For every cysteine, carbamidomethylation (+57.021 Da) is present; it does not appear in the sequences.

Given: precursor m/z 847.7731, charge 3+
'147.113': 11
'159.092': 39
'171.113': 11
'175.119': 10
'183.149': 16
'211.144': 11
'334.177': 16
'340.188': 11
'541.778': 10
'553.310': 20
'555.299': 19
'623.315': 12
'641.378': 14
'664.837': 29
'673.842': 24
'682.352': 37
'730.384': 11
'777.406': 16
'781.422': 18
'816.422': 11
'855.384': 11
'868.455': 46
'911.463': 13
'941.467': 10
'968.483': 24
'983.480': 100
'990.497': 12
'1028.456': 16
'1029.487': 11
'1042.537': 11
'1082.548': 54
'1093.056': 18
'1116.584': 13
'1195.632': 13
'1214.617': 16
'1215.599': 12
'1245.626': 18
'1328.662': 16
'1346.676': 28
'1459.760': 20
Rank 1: LGWTYRPLEETLVDSVESYRK (secure, 99%)
Molecular formula: C115H177N29O36
Mass error: +2.5 ppm
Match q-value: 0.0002
Precursor neutral mass: 2540.297 Da
Fragment matches:
'147.113': 11 (y1)
'159.092': 39 (W immonium)
'171.113': 11 (b2)
'175.119': 10 (unassigned)
'183.149': 16 (int. PL-CO)
'211.144': 11 (int. PL)
'334.177': 16 (unassigned)
'340.188': 11 (int. PLE)
'541.778': 10 (y9²⁺)
'553.310': 20 (y4)
'555.299': 19 (unassigned)
'623.315': 12 (b10²⁺)
'641.378': 14 (unassigned)
'664.837': 29 (b11-H2O²⁺)
'673.842': 24 (b11²⁺)
'682.352': 37 (y5)
'730.384': 11 (b12²⁺)
'777.406': 16 (b6)
'781.422': 18 (y6)
'816.422': 11 (unassigned)
'855.384': 11 (unassigned)
'868.455': 46 (y7)
'911.463': 13 (unassigned)
'941.467': 10 (unassigned)
'968.483': 24 (unassigned)
'983.480': 100 (y8)
'990.497': 12 (unassigned)
'1028.456': 16 (unassigned)
'1029.487': 11 (unassigned)
'1042.537': 11 (y17²⁺)
'1082.548': 54 (y9)
'1093.056': 18 (y18²⁺)
'1116.584': 13 (b9)
'1195.632': 13 (y10)
'1214.617': 16 (y20²⁺)
'1215.599': 12 (unassigned)
'1245.626': 18 (b10)
'1328.662': 16 (b11-H2O)
'1346.676': 28 (b11)
'1459.760': 20 (b12)

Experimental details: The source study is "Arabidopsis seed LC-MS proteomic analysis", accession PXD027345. The specimen is from Arabidopsis thaliana. Sample details: strain: Columbia-0; material: germinating seeds; genotype: wild type; extract: total protein, chloroform/methanol precipitation, tryptic digest. The digestion used trypsin. Peptides were fragmented with HCD and the spectra were recorded on Q Exactive HF.